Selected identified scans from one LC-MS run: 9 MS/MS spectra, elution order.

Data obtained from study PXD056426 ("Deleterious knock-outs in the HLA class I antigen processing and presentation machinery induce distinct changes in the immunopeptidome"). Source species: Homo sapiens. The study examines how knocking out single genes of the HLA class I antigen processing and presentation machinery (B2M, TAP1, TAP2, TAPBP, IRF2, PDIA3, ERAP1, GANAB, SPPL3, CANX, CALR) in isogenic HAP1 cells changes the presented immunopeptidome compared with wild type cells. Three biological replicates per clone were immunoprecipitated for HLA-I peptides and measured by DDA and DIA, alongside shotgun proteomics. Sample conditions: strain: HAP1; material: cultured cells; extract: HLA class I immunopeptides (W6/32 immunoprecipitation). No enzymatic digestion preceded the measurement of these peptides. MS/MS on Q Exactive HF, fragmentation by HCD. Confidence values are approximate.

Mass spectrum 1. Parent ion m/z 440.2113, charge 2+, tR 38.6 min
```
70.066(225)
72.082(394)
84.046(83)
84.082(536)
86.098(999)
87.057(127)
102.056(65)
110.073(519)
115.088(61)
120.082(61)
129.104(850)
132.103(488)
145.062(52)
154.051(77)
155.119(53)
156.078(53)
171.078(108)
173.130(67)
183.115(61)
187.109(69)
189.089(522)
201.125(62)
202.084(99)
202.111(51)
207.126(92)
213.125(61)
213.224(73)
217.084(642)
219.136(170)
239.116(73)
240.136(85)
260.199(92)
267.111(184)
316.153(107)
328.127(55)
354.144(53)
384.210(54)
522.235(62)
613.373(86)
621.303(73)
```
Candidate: SEVSGSNSL, 99%
Marked peaks:
Imm-V 72.08
Imm-E-H2O 84.05
Imm-L/I 86.10
Imm-N 87.06
Imm-E 102.06
y1 132.10
int. SG 145.06
int. VS 187.11
a2 189.09
y2-H2O 201.13
int. SN 202.08
b2 217.08
y2 219.14
b3 316.15

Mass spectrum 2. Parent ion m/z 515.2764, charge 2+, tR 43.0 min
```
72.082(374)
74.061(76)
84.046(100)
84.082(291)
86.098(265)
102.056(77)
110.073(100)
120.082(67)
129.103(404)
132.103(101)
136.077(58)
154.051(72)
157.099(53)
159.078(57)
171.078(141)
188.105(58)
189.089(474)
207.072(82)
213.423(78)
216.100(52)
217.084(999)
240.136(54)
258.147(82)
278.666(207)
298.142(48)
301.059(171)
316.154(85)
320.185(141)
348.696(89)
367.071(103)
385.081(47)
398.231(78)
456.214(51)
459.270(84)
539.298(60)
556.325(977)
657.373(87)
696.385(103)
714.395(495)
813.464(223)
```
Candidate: SEVGTPGGRGL, 99%
Marked peaks:
Imm-V 72.08
Imm-T 74.06
Imm-E-H2O 84.05
Imm-L/I 86.10
Imm-E 102.06
int. VG-CO 129.10
y1 132.10
int. VG 157.10
int. GT 159.08
a2 189.09
b2 217.08
int. VGT-H2O 240.14
int. VGT 258.15
y6++ 278.67
b3-H2O 298.14
b3 316.15
y7-H2O++ 320.19
y8-H2O++ 348.70
y9-H2O++ 398.23
b5-H2O 456.21
y5 459.27
y6-NH3 539.30
y6 556.33
y7 657.37
y8-H2O 696.39
y8 714.40
y9 813.46

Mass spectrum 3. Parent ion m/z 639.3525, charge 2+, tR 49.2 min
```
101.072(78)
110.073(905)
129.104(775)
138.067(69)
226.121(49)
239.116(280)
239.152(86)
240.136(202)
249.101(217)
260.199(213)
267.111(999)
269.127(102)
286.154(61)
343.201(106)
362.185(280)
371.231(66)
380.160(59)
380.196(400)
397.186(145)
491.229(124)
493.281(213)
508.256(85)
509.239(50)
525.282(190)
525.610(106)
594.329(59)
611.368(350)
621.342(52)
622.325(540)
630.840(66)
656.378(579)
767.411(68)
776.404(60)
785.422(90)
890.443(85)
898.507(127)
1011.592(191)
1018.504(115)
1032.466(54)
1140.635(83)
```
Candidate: HEIIEPGNQKL, 99%
Marked peaks:
Imm-Q 101.07
Imm-H 110.07
a2 239.12
b2-H2O 249.10
y2 260.20
b2 267.11
int. PGN 269.13
b3-H2O 362.19
y3-NH3 371.23
b3 380.20
int. PGNQ 397.19
b4 493.28
int. PGNQK 525.28
a5 594.33
b5 622.33
precursor-NH3++ 630.84
y6 656.38
y7-H2O 767.41
b7 776.40
y7 785.42
b8 890.44
y8 898.51
y9 1011.59
b9 1018.50
y10 1140.64

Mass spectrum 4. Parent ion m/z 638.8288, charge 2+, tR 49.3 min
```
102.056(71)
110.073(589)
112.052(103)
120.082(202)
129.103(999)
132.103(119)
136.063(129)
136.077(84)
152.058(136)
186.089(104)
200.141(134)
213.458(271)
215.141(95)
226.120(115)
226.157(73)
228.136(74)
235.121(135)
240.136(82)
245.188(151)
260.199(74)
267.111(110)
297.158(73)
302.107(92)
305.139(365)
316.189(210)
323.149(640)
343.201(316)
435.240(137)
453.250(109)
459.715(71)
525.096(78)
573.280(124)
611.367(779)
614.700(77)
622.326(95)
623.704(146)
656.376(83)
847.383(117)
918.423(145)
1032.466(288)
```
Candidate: KEESTTGNANLL, 90%
Marked peaks:
Imm-E 102.06
y1 132.10
b2-H2O 240.14
y2 245.19
b9++ 459.72
b11++ 573.28
b8 847.38
b9 918.42
b10 1032.47

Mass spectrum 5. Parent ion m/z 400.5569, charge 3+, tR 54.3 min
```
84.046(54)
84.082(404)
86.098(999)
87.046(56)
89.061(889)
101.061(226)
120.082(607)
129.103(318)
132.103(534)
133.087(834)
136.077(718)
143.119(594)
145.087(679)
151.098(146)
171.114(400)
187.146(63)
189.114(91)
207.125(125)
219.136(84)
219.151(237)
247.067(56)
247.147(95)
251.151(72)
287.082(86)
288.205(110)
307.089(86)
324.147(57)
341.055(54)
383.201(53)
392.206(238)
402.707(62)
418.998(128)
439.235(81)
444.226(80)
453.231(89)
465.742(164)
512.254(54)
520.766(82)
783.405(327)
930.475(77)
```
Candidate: VAVFPKDHSSL, 99%
Marked peaks:
Imm-K-NH3 84.08
Imm-L/I 86.10
Imm-F 120.08
y1 132.10
a2 143.12
b2 171.11
y2 219.14
int. VF-CO 219.15
int. VF 247.15
y7-H2O++ 383.20
y7++ 392.21
b8-NH3++ 439.24
y8++ 465.74
y7 783.41
y8 930.48

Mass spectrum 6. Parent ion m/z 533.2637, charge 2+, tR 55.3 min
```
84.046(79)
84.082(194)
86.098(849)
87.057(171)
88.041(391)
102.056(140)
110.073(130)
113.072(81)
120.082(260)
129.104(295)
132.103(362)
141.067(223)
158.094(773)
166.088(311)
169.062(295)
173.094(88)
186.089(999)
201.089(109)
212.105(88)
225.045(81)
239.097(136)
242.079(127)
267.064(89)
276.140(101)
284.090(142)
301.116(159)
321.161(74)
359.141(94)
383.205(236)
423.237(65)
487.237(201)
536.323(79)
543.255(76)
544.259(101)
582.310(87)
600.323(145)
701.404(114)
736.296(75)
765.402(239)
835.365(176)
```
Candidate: NADPNM(ox)KLF, 90%
Marked peaks:
Imm-K-NH3 84.08
Imm-L/I 86.10
a1 87.06
Imm-D 88.04
Imm-F 120.08
a2 158.09
y1 166.09
b2-NH3 169.06
b2 186.09
int. PN 212.11
int. M(ox)K 276.14
b3-NH3 284.09
b3 301.12
int. PNM(ox) 359.14
y6++ 383.21
int. PNM(ox)K 487.24
int. PNM(ox)KL 600.32
y6-CH4SO 701.40
y6 765.40

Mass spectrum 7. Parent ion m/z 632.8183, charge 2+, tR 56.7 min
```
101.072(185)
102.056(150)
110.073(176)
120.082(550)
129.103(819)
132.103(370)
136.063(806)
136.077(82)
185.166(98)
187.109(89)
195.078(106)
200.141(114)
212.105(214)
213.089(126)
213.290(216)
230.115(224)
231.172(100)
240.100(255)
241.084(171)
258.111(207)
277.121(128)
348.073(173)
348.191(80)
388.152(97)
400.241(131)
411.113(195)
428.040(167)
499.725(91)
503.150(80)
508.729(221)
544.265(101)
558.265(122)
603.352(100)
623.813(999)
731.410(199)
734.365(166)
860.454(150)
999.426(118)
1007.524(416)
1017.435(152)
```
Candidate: QEFEQRESVL, 99%
Marked peaks:
a1 101.07
Imm-E 102.06
Imm-F 120.08
y1 132.10
int. SV 187.11
a2 230.12
y2 231.17
b2-H2O 240.10
b2-NH3 241.08
b2 258.11
int. EF 277.12
b3-NH3 388.15
b8-H2O++ 508.73
b9-H2O++ 558.27
y5 603.35
precursor-H2O++ 623.81
y6 731.41
y7 860.45
y8 1007.52
b8-NH3 1017.44

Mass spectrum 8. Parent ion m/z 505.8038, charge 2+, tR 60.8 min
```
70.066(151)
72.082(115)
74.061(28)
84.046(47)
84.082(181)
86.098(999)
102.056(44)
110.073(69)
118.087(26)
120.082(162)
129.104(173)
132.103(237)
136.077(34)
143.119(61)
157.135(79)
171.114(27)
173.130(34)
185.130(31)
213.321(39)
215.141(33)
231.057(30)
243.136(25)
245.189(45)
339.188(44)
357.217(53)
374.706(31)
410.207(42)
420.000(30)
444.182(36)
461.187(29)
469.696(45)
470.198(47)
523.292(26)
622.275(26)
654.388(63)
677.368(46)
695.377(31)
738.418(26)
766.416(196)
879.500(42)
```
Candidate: KEVPPGSAII, 90%
Marked peaks:
Imm-P 70.07
Imm-V 72.08
Imm-E-H2O 84.05
Imm-K-NH3 84.08
Imm-L/I 86.10
Imm-E 102.06
y1 132.10
int. AI-CO 157.14
int. AI 185.13
y2 245.19
b7-H2O++ 339.19
b3 357.22
b8-H2O++ 374.71
int. PPGSA 410.21
int. PPGSAI 523.29
y7 654.39
b7-H2O 677.37
b7 695.38
a8 738.42
b8 766.42
b9 879.50

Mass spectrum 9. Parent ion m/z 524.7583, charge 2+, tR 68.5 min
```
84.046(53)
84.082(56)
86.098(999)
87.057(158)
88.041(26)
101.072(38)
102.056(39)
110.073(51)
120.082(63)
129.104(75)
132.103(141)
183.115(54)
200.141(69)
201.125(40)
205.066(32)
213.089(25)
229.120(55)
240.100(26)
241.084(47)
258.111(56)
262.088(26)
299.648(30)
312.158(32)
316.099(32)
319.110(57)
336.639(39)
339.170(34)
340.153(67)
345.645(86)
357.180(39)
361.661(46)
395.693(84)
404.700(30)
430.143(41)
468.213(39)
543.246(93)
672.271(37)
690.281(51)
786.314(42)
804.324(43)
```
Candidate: QEVEGM(ox)NIL, 99%
Marked peaks:
Imm-E-H2O 84.05
Imm-L/I 86.10
Imm-N 87.06
a1 101.07
Imm-E 102.06
y1 132.10
int. EV-CO 201.13
int. GM(ox) 205.07
int. EV 229.12
b2-H2O 240.10
b2-NH3 241.08
b2 258.11
int. M(ox)N 262.09
int. GM(ox)N 319.11
b3-H2O 339.17
b3-NH3 340.15
b3 357.18
b4-H2O 468.21
b5 543.25
b6-H2O 672.27
b6 690.28
b7-H2O 786.31
b7 804.32